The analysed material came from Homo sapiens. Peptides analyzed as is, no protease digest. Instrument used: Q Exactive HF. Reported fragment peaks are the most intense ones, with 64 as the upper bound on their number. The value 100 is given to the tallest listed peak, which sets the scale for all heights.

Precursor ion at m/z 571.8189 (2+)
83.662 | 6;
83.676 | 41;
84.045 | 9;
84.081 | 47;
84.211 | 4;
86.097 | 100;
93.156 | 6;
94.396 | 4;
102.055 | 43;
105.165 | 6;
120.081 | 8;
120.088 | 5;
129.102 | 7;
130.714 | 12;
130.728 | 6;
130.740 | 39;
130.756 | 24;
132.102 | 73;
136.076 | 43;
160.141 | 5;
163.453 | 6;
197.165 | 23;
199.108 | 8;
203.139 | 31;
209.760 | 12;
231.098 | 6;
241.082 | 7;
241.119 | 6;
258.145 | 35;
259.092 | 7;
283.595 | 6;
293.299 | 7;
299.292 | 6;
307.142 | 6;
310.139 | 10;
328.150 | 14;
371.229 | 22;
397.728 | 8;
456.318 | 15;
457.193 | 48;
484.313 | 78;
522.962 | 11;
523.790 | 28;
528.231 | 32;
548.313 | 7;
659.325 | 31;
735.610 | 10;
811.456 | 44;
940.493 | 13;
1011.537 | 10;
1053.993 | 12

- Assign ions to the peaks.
  imm. L/I 86.10, b4+ 484.31, y1+ 132.10, internal PTEE 457.19, imm. K-NH3 84.08, b7+ 811.46, imm. E 102.06, b2+ 258.15, internal PTEEA 528.23, y2+ 203.14, y6+ 659.33, b3+ 371.23, a4+ 456.32, internal PTE 328.15, b8+ 940.49, b9+ 1011.54, internal PTE-H2O 310.14, imm. E-H2O 84.05, internal PT 199.11, internal EE-H2O 241.08, internal EE 259.09, internal TE 231.10, b2-NH3+ 241.12

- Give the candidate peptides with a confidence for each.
  * KELIPTEEAL (confidence 0.99)

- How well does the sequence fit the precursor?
  The error is +0.2 ppm, given a calculated m/z of 571.8188.